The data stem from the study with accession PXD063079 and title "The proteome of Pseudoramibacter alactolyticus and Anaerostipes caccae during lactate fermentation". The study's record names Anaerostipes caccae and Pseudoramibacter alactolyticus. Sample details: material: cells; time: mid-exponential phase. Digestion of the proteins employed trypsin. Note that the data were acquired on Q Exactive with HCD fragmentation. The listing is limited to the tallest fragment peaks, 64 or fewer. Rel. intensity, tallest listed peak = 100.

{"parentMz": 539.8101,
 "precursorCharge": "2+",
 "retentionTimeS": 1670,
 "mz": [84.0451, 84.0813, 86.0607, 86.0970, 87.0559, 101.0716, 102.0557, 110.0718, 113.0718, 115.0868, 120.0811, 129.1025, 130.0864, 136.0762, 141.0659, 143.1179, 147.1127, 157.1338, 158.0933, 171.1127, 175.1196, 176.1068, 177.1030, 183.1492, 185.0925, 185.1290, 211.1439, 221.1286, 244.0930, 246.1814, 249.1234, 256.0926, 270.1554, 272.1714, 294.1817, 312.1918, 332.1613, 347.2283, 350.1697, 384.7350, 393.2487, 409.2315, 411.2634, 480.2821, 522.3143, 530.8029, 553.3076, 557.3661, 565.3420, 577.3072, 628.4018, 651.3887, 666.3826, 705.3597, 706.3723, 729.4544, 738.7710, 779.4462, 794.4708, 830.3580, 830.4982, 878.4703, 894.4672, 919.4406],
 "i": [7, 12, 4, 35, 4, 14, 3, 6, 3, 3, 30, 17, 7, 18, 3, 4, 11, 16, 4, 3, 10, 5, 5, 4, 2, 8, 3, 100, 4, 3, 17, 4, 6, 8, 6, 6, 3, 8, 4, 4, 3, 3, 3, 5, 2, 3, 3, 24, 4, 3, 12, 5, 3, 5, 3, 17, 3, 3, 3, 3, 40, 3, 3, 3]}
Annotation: y1 +K 147.1127; y2 +V 246.1814; y3 +T 347.2283; y5 +PL 557.3661; y6 +A 628.4018; y7 +T 729.4544; y8 +T 830.4982; b2 +TF 249.1234; b3 +T 350.1697; y1-H2O 129.1025; y1-NH3 130.0864; y9-H2O^2 480.2821; b3-H2O 332.1613; a2 221.1286; parent-H2O^2 530.8029; int. PL-CO 183.1492; int. PL 211.1439; int. PLT-H2O 294.1817; int. PLT 312.1918; int. PLTV 411.2634; immonium K-NH3 84.0813; immonium L/I 86.0970; immonium F 120.0811
Sequence: TFTTAPLTVK (confidence 99%)
PTMs: none
Share of listed intensity explained: 64%
Bond coverage: 7 of 9
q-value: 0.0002
Protein match: Mannosyl-glycoprotein endo-beta-N-acetylglucosaminidase (ANACAC_00137, B0M9G9)
Protein's organism: Anaerostipes caccae
Precursor neutral mass: 1077.606 Da